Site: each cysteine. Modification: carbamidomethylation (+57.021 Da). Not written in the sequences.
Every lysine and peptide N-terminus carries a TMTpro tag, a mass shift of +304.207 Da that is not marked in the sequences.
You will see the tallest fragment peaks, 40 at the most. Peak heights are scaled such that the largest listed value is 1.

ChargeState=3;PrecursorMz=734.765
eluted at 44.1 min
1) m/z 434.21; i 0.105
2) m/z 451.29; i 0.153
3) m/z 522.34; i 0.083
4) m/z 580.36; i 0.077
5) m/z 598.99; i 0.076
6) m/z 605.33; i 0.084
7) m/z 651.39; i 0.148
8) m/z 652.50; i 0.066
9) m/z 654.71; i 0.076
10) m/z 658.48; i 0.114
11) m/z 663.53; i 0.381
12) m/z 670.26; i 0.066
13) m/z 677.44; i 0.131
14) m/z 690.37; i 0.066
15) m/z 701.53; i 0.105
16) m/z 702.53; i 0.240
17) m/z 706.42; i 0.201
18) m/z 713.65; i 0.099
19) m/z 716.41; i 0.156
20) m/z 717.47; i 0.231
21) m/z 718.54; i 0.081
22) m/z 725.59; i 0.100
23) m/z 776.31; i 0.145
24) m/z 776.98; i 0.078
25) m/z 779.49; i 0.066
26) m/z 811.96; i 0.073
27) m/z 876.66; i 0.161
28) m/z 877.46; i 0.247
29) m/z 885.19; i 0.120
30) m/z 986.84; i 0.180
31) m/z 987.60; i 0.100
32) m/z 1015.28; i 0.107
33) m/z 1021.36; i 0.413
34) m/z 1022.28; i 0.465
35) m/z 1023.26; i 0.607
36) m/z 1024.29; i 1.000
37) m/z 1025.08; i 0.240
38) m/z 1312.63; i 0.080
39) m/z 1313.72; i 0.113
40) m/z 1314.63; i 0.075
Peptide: EVQTN(+0.98)ELKAEK
Conf.: strong
Calculated monoisotopic mass: 2201.2725 Da | Explained intensity: 25% | Bonds covered: 6 of 10 | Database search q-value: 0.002 | Protein match: Band 4.1-like protein 2 (EPB41L2, O43491) | Residues: 196-206 | Taxon: Homo sapiens | Neutral mass: 2201.273 Da
Peak assignments: 451.29 is y1, 580.36 is y2, 651.39 is y3, 598.99 is y5 2+, 663.53 is y6 2+, 885.19 is y10 2+, 434.21 is b1, 877.46 is b5, 776.31 is b8 2+, 811.96 is b9 2+, 876.66 is b10 2+, 652.50 is y3 M+1

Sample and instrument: The sample was obtained from Homo sapiens. Sample conditions: material: retina (macular punch inferior to fovea); mixed in multiplex: post-mortem interval 12 h and 18 h, 7 donors; fraction: high pH fraction 22% acetonitrile. Proteins were proteolysed with trypsin. How were the spectra acquired? On Orbitrap Eclipse, using CID. MS2 resolution: low (0.5 m/z tolerance).